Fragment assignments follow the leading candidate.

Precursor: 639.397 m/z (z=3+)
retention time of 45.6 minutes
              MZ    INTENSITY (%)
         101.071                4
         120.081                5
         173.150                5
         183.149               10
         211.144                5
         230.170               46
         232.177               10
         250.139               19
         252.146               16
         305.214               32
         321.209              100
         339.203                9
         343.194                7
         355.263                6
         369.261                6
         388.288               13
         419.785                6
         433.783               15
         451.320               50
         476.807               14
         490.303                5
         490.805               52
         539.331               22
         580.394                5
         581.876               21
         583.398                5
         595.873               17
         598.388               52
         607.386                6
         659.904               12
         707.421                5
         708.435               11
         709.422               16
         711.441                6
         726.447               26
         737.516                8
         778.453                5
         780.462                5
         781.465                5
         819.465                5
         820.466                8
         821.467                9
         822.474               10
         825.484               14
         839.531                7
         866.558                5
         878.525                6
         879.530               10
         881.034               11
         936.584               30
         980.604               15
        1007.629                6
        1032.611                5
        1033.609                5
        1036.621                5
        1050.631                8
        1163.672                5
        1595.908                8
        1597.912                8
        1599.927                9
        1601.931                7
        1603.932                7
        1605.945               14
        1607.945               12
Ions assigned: 451.320 (y1); 598.388 (y2); 726.447 (y3); 839.531 (y4); 936.584 (y5); 1050.631 (y6); 737.516 (b1); 369.261 (b1(2+)); 866.558 (b2); 433.783 (b2(2+)); 980.604 (b3); 490.805 (b3(2+)); 539.331 (b4(2+)); 595.873 (b5(2+)); 659.904 (b6(2+)); 708.435 (y3-H2O); 709.422 (y3-NH3); 1033.609 (y6-NH3); 339.203 (int PLQ); 101.071 (Q immonium); 120.081 (F immonium); 305.214 (whole tag)
Proposed sequence: (tmtpro)-K(tmtpro)ENPLQFK(tmtpro), very high, 99%
Calculated monoisotopic mass: 1915.1713 Da; Bonds covered: 7 of 7; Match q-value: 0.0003; Order not shown by the fragments: none

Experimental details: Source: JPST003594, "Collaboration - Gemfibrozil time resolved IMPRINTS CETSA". Organism: Homo sapiens. The digest was prepared with trypsin. Setup: Q Exactive, HCD.